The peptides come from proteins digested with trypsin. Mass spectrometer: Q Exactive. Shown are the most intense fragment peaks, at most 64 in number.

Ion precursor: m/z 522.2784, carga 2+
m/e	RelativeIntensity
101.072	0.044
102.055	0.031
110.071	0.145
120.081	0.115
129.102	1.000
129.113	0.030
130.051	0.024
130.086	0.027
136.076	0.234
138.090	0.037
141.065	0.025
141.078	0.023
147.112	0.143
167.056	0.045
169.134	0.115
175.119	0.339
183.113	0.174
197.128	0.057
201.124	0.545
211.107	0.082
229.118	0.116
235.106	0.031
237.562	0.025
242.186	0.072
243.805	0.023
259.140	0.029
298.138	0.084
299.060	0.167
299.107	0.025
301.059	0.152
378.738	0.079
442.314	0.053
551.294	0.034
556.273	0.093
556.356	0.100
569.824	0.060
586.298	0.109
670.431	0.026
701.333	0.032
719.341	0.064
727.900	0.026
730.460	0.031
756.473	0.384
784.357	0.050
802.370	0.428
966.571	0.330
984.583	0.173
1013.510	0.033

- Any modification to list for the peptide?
  No, none.

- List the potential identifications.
  LKTDYFTR
ID confidence: probable

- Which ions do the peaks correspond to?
  y_1 at 175.119 | y_4 at 586.298 | y_5 at 701.333 | y_6 at 802.370 | b_2 at 242.186 | y_2-NH3 at 259.140 | y_6-H2O at 784.357 | immonium F at 120.081 | immonium R at 129.113 | immonium Y at 136.076

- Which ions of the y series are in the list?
  y1, y4, y5 and y6.

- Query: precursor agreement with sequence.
  The deviation from the calculated m/z of 522.2796 is -2.4 ppm.